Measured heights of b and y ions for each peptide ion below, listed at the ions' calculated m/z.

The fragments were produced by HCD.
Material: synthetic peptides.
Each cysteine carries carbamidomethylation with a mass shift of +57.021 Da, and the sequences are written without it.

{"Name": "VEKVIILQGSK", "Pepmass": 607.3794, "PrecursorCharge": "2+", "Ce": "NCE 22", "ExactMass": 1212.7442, "mz": [147.1128,229.1183,291.1663,357.2133,419.2249,456.2816,493.3239,532.3090,557.8452,569.3657,645.3930,682.4498,758.4771,857.5455,923.5924,985.6404], "height": [4,19,9,27,11,39,100,20,19,19,34,9,71,64,4,21], "assignment": ["y_1","b_2","y_3","b_3","y_4","b_4","y_9^2+","y_5","y_10^2+","b_5","y_6","b_6","y_7","y_8","b_8","y_9"]}

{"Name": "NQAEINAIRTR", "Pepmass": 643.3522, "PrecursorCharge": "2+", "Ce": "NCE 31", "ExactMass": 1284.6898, "mz": [175.1190,243.1088,276.1666,314.1459,422.2616,432.2677,443.1885,522.3015,556.2725,586.3307,616.3889,730.4318,843.5159,972.5585,1010.5378,1043.5956,1111.5854], "height": [48,100,16,32,44,8,35,9,7,23,8,21,21,20,13,25,17], "assignment": ["y_1","b_2","y_2","b_3","y_7^2+","y_3","b_4","y_9^2+","b_5","y_10^2+","y_5","y_6","y_7","y_8","b_9","y_9","b_10"]}

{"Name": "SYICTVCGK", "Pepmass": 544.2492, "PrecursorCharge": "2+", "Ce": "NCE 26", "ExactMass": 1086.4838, "mz": [147.1128,204.1343,251.1026,362.6595,364.1649,419.2015,463.2333,500.7332,524.2173,564.2810,625.2650,724.3116,837.3958], "height": [1,6,63,3,13,42,9,4,2,33,1,100,81], "assignment": ["y_1","y_2","b_2","y_6^2+","y_3","y_7^2+","y_4","y_8^2+","b_4","y_5","b_5","y_6","y_7"]}

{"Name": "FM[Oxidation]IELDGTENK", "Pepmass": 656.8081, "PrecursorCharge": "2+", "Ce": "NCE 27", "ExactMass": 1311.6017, "mz": [147.1128,261.1557,295.1111,390.1983,408.1952,491.2460,509.7562,537.2377,548.2675,583.2739,650.3218,663.2944,765.3488,776.3785,822.3702,905.4211,923.4179,1018.5051,1052.4604,1165.5405], "height": [2,8,71,3,16,3,1,11,19,11,4,23,3,30,1,50,1,100,1,4], "assignment": ["y_1","y_2","b_2","y_3","b_3","y_4","y_9^2+","b_4","y_5","y_10^2+","b_5","y_6","b_6","y_7","b_7","y_8","b_8","y_9","b_9","y_10"]}

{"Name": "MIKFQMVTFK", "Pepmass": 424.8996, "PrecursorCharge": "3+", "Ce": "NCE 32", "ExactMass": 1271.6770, "mz": [147.1128,294.1812,395.2289,494.2973,514.7835,625.3378,900.4648], "height": [65,18,27,100,10,13,23], "assignment": ["y_1","y_2","y_3","y_4","y_8^2+","y_5","y_7"]}